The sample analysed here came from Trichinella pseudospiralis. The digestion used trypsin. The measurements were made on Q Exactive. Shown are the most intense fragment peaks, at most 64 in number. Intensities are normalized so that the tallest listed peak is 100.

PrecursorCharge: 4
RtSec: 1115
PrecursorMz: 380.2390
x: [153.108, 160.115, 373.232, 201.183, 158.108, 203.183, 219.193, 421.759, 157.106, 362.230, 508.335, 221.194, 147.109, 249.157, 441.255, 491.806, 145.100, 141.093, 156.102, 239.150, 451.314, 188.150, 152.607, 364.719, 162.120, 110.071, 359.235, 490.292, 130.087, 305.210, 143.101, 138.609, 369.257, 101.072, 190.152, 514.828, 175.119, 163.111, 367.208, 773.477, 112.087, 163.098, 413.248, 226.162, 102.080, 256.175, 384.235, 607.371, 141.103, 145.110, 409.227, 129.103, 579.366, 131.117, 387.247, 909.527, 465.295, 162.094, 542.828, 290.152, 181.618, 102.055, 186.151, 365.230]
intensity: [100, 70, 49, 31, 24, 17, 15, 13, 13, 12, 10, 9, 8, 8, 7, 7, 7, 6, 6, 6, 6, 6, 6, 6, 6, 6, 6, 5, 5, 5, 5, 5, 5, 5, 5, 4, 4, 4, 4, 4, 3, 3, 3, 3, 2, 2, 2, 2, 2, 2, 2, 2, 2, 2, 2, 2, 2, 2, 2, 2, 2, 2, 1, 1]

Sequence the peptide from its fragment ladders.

The precursor ion at m/z 380.2390 carries charge 4+, so its neutral mass is 1516.927 Da.

The y-ion series, read from the C-terminus, with a start of 19.018 (water plus a proton):
y1 451.314: +432.296 = K(+304.21)
y2 508.335: +57.021 = G
y3 579.366: +71.031 = A
y5 773.477: +194.111 = tentatively P + P
Whole peptide (MH+) minus the last y ion: 744.46 = a stretch that the mass alone does not identify

From the N-terminus, the b series, with one proton (1.007) as its origin:
b1 362.230: +361.223 = G with the terminal +304.21
b2 490.292: +128.062 = Q

The complement of y 773.477 lies 255.17 from b 490.292: possibly R + V (order not shown)

From these steps alone: (+304.21)-GQ[255.17][194.111]AGK(+304.21).

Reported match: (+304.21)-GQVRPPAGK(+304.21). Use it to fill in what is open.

The gap of 255.17 is VR, calculated 255.170.
The gap of 194.111 is PP, calculated 194.106.
Its calculated mass is 1516.930 Da, and the precursor gives 1516.927.

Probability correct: 0.99
Labelled peaks:
451.31 y1
226.16 y1 2+
508.34 y2
579.37 y3
773.48 y5
387.25 y5 2+
465.30 y6 2+
514.83 y7 2+
362.23 b1
490.29 b2
373.23 b4 2+
421.76 b5 2+
364.72 b4-NH3 2+
413.25 b5-NH3 2+
384.24 internal-QVR
101.07 Q immonium
112.09 R-NH3 immonium
305.21 whole tag